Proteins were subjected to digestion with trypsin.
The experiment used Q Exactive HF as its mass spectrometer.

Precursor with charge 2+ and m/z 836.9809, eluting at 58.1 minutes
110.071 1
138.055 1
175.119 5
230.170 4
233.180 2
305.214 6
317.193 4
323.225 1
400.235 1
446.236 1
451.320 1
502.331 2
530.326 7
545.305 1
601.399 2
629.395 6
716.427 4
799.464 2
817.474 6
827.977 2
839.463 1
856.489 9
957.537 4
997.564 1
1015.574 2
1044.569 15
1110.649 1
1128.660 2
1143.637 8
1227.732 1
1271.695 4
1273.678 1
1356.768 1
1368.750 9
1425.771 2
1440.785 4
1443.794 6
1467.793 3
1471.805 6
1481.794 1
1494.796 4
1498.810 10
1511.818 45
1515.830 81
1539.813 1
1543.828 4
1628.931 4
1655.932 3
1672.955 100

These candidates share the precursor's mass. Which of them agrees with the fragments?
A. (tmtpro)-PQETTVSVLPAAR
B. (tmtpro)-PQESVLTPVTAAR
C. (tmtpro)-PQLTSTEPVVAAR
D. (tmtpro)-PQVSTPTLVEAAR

D fits best.

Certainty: very strong
Peak labels:
1672.955	prec
1044.569	y10
856.489	y8
1143.637	y11
530.326	b2
817.474	b5
305.214	tag ion
629.395	b3
175.119	y1
317.193	y3
716.427	b4
957.537	y9
1271.695	y12
601.399	a3
827.977	prec-H2O^2+
799.464	b5-H2O
1015.574	b7
1128.660	b8
502.331	a2
1110.649	b8-H2O
1227.732	b9
1356.768	b10
446.236	y4
545.305	y5
997.564	b7-H2O
839.463	y8-NH3